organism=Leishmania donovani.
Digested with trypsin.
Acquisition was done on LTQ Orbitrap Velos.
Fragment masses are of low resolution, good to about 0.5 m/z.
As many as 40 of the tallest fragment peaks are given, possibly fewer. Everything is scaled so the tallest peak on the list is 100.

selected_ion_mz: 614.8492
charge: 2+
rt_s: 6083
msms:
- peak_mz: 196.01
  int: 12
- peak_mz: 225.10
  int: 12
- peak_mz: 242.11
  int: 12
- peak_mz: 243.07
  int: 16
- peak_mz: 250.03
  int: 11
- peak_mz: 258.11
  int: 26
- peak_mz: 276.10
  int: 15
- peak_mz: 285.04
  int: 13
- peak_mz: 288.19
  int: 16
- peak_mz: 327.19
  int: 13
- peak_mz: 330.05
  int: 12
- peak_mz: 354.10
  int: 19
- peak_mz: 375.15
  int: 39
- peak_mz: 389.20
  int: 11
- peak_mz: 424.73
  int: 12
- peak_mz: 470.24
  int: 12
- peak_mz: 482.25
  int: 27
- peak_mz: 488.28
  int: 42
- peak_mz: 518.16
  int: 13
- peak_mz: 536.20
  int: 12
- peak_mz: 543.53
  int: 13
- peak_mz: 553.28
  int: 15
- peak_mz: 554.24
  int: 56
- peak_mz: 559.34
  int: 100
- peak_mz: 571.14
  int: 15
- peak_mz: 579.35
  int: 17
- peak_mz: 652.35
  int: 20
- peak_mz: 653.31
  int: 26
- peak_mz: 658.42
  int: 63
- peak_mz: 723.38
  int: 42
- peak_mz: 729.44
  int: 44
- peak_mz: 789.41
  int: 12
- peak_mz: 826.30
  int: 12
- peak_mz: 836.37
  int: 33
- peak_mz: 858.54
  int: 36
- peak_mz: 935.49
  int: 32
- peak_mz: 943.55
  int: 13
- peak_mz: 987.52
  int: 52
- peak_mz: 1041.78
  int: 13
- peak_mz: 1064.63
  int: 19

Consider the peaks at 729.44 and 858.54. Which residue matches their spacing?
The gap comes to 129.10. The residue that fits is glutamate (E), residue mass 129.04.

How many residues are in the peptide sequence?
Length: 11 residues.

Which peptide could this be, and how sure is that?
QLEEAVAIVEK
Conf.: 99%
Other candidates: none close

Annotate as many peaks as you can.
m/z 225.10: b2-NH3
m/z 242.11: b2
m/z 258.11: y2-H2O
m/z 276.10: y2
m/z 354.10: b3-NH3
m/z 375.15: y3
m/z 470.24: y4-H2O
m/z 482.25: b4-H2O
m/z 488.28: y4
m/z 553.28: b5-H2O
m/z 554.24: b5-NH3
m/z 559.34: y5
m/z 571.14: b5
m/z 652.35: b6-H2O
m/z 653.31: b6-NH3
m/z 658.42: y6
m/z 723.38: b7-H2O
m/z 729.44: y7
m/z 836.37: b8-H2O
m/z 858.54: y8
m/z 935.49: b9-H2O
m/z 987.52: y9
m/z 1064.63: b10-H2O

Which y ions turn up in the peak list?
y2, y3, y4, y5, y6, y7, y8 and y9.

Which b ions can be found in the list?
b2 and b5.

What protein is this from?
AMP-binding enzyme family protein (CGC21_19100, A0A504XTR4), residues 224 to 234 (other genes whose proteins hold it: 1).